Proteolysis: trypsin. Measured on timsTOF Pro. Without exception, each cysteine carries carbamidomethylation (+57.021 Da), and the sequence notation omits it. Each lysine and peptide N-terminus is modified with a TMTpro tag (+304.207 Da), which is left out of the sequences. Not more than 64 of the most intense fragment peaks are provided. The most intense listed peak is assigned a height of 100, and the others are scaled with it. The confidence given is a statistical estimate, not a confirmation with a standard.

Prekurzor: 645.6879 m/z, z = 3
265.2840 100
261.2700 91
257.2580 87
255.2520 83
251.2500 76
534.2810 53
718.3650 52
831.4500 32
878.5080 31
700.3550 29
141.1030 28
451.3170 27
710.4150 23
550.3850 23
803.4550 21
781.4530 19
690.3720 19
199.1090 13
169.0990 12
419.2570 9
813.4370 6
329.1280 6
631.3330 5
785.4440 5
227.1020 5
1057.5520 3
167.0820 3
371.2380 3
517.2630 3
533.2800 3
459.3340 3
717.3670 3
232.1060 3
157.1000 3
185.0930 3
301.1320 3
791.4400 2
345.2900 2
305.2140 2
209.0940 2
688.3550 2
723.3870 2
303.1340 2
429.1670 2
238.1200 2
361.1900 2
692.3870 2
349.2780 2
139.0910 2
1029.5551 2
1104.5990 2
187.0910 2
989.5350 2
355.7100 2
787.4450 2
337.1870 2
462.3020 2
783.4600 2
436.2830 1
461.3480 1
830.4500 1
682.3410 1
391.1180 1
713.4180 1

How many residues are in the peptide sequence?
Number of residues: 12.

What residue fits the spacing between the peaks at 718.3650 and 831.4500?
Taking the difference yields 113.0850, in agreement with leucine or isoleucine (L/I), residue mass 113.0841.

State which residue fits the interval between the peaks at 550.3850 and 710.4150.
The peaks are 160.0300 apart, matching cysteine (C) with carbamidomethylation with residue mass 160.0306.

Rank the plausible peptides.
1. NDPSLPEPACVK [99%]

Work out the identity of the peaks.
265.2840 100 ?
261.2700 91 ?
257.2580 87 ?
255.2520 83 ?
251.2500 76 ?
534.2810 53 b2
718.3650 52 b4
831.4500 32 b5
878.5080 31 y5
700.3550 29 b4-H2O
141.1030 28 ?
451.3170 27 y1
710.4150 23 y3
550.3850 23 y2
803.4550 21 a5
781.4530 19 y4
690.3720 19 a4
199.1090 13 ?
169.0990 12 ?
419.2570 9 b1
813.4370 6 b5-H2O
329.1280 6 internal-PAC
631.3330 5 b3
785.4440 5 ?
227.1020 5 ?
1057.5520 3 b7
167.0820 3 ?
371.2380 3 ?
517.2630 3 ?
533.2800 3 ?
459.3340 3 ?
717.3670 3 ?
232.1060 3 ?
157.1000 3 ?
185.0930 3 ?
301.1320 3 ?
791.4400 2 ?
345.2900 2 ?
305.2140 2 tag ion
209.0940 2 ?
688.3550 2 ?
723.3870 2 ?
303.1340 2 ?
429.1670 2 ?
238.1200 2 ?
361.1900 2 ?
692.3870 2 y10-H2O 2+
349.2780 2 ?
139.0910 2 ?
1029.5551 2 ?
1104.5990 2 y7
187.0910 2 ?
989.5350 2 y6-H2O
355.7100 2 y3 2+
787.4450 2 ?
337.1870 2 ?
462.3020 2 ?
783.4600 2 ?
436.2830 1 ?
461.3480 1 ?
830.4500 1 ?
682.3410 1 ?
391.1180 1 ?
713.4180 1 ?

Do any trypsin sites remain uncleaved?
None.

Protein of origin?
Asparagine--tRNA ligase, cytoplasmic (Nars1, A0A8C2NAQ1), residues 116 to 127.